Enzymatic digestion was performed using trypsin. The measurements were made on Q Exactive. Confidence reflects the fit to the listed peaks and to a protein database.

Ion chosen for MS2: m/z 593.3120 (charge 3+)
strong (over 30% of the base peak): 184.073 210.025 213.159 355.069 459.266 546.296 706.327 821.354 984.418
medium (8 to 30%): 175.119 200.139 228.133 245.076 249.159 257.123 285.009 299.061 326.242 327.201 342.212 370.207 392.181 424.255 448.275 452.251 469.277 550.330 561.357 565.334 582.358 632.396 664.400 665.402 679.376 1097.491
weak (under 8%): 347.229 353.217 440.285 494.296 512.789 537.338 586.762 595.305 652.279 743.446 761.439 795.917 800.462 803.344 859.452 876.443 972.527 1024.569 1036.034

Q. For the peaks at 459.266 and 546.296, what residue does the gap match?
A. Gap of 87.030 observed, consistent with residue mass 87.032 for serine (S).

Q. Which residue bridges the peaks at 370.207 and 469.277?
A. A residue mass of 99.068, that of valine (V), matches the observed gap of 99.070.

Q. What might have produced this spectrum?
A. AANLVLVLYDC(+57.02)SGNLR
Estimated probability: 0.99
Competing matches: none

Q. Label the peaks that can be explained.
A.
m/z 821.354: y7
m/z 706.327: y6
m/z 984.418: y8
m/z 546.296: y5
m/z 213.159: internal-LV
m/z 459.266: y4
m/z 370.207: b4
m/z 175.119: y1
m/z 257.123: b3
m/z 565.334: b6-NH3
m/z 1097.491: y9
m/z 228.133: internal-NL
m/z 469.277: b5
m/z 342.212: a4
m/z 327.201: internal-NLV
m/z 582.358: b6
m/z 200.139: internal-NL-CO
m/z 452.251: b5-NH3
m/z 326.242: internal-LVL
m/z 392.181: internal-LYD
m/z 664.400: b7-NH3
m/z 803.344: y7-H2O
m/z 440.285: internal-NLVL

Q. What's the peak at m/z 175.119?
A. At m/z 175.119: y1, corresponding to the last residue (R), charge 1+.

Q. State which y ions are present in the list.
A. y1, y4, y5, y6, y7, y8 and y9.

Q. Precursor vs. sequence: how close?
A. The m/z calculates to 593.3137, so the error is -2.9 ppm.